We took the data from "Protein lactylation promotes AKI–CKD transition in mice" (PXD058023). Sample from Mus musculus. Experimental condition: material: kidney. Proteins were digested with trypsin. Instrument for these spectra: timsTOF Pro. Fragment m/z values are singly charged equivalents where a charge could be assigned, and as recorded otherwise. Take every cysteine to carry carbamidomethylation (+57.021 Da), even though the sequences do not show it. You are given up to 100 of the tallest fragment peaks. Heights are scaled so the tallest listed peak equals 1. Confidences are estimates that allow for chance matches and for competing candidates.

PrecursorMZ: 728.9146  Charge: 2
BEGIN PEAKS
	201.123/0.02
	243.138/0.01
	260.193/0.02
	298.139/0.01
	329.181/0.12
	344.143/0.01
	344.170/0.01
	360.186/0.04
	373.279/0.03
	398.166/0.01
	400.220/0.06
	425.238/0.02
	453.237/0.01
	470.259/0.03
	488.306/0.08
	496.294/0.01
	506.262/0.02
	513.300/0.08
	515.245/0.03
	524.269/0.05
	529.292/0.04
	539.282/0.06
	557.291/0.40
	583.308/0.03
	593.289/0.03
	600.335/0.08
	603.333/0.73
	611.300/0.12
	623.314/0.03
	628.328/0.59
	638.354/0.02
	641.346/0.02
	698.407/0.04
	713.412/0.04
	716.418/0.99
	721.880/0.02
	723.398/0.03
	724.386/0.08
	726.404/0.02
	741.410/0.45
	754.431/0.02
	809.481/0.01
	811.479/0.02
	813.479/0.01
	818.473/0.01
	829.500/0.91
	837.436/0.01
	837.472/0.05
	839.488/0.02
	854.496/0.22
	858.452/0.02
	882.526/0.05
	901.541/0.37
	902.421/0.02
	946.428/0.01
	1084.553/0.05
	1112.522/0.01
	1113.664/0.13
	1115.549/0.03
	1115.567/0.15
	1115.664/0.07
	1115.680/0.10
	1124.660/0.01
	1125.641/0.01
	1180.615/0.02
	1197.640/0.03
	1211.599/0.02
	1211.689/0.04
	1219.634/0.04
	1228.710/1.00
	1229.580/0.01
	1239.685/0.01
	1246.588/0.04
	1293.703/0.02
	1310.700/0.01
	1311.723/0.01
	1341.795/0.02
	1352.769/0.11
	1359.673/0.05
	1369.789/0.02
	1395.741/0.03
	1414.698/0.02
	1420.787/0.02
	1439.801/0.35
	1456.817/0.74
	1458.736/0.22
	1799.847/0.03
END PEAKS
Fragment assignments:
- 260.193: y2
- 373.279: y3
- 488.306: y4
- 603.333: y5
- 716.418: y6
- 829.500: y7
- 1228.710: y10
- 1341.795: y11
- 557.291: b4
- 628.328: b5
- 741.410: b6
- 854.496: b7
- 1084.553: b9
- 1197.640: b10
- 698.407: y6-H2O
- 882.526: y8-H2O
- 1211.689: y10-NH3
- 539.282: b4-H2O
- 611.300: b5-NH3
- 723.398: b6-H2O
- 724.386: b6-NH3
- 837.472: b7-NH3
- 1180.615: b10-NH3
- 201.123: a2
- 529.292: a4
- 600.335: a5
- 713.412: a6
- 1456.817: precursor
- 329.181: internal NK[hydroxyisobutyryl]
- 344.143: internal LDD
- 400.220: internal NK[hydroxyisobutyryl]A
- 513.300: internal INK[hydroxyisobutyryl]A
Proposed peptide: DINK[hydroxyisobutyryl]AILDDLLK (prob. 90%)
Molecular formula: C65H113N15O22
Monoisotopic mass: 1455.8185 Da
Bonds covered: 9 of 11
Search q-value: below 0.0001
Protein match: Long-chain-fatty-acid--CoA ligase 1 (Acsl1, P41216)
Location: 630-641
Taxon: Mus musculus
Stretches of unproven order: N3-K4, L11-K12